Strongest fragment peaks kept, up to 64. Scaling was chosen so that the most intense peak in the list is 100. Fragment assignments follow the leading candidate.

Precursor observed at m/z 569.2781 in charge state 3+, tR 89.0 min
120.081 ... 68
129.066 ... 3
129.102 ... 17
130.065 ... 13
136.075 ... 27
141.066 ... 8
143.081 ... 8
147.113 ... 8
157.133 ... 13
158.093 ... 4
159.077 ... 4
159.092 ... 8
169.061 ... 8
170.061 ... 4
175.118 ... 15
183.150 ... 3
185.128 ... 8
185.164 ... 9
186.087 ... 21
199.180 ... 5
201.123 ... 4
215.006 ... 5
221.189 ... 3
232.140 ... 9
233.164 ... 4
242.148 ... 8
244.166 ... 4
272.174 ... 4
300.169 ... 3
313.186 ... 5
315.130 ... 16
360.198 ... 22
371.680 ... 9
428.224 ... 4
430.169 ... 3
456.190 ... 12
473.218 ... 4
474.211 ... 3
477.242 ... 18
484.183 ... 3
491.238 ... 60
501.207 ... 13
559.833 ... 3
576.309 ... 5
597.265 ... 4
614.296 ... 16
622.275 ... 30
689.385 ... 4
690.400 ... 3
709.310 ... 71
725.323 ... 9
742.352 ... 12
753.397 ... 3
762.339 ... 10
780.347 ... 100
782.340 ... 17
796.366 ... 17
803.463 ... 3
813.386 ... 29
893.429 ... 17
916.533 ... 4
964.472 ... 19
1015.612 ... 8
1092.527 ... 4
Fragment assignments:
m/z 175.118: y1 +R
m/z 232.140: y2 +G
m/z 360.198: y3 +Q
m/z 491.238: y4 +M
m/z 622.275: y5 +M
m/z 709.310: y6 +S
m/z 780.347: y7 +A
m/z 893.429: y8 +I
m/z 964.472: y9 +A
m/z 1092.527: y10 +Q
m/z 186.087: b2 +AN
m/z 315.130: b3 +E
m/z 501.207: b4 +W
m/z 614.296: b5 +I
m/z 742.352: b6 +Q
m/z 813.386: b7 +A
m/z 474.211: y4-NH3
m/z 762.339: y7-H2O
m/z 169.061: b2-NH3
m/z 484.183: b4-NH3
m/z 597.265: b5-NH3
m/z 725.323: b6-NH3
m/z 796.366: b7-NH3
m/z 158.093: a2
m/z 141.066: internal AS-H2O
m/z 157.133: internal AI-CO
m/z 159.077: internal AS
m/z 185.128: internal AI
m/z 242.148: internal IQ
m/z 272.174: internal WI-CO
m/z 300.169: internal WI
m/z 313.186: internal IQA
m/z 430.169: internal NEW
m/z 159.092: immonium W
Sequences that fit: {"ANEWIQAIASMMQGR": "99%"}
Elemental formula: C72H116N22O22S2
Error: +2.9 ppm
Explained intensity: 67%
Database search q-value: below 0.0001
Protein's organism: Nasonia vitripennis
Order not fixed by the main ion series: A1-N2

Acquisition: Sample origin: Nasonia vitripennis. Digestion of the proteins employed trypsin. Run on Q Exactive HF.